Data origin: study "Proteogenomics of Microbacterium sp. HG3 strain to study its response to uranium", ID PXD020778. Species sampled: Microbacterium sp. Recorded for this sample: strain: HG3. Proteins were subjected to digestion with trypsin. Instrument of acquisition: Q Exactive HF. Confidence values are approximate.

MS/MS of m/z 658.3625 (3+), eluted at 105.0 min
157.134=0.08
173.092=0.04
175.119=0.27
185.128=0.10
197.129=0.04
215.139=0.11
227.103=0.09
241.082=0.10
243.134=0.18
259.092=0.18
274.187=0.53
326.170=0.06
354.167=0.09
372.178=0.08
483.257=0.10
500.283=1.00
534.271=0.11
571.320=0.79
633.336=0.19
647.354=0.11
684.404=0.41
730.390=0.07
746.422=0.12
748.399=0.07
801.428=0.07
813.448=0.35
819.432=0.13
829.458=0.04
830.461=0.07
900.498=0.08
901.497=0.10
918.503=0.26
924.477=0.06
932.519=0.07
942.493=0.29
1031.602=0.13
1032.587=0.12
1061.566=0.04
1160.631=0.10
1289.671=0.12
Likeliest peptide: VPADHLITALEELAPEVR (prob. 0.99)
Mods: none; Molecular formula: C88H145N23O28; Precursor error: +1.4 ppm; Intensity explained: 89%; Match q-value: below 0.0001
Annotation: {"y1": 175.119, "y2": 274.187, "y4": 500.283, "y5": 571.320, "y6": 684.404, "y7": 813.448, "y8": 942.493, "b2": 197.129, "b6": 633.336, "b7": 746.422, "b9": 918.503, "b11": 1160.631, "b12": 1289.671, "y4-NH3": 483.257, "y8-H2O": 924.477, "b8-H2O": 829.458, "b9-H2O": 900.498, "internal AL-CO": 157.134, "internal TA": 173.092, "internal AL": 185.128, "internal IT": 215.139, "internal PE": 227.103, "internal EE-H2O": 241.082, "internal LE": 243.134, "internal EE": 259.092, "internal PEV": 326.170, "internal LEE-H2O": 354.167, "internal LEE": 372.178, "internal PADHL": 534.271, "internal PADHLI": 647.354, "b9-H2O 13C": 901.497}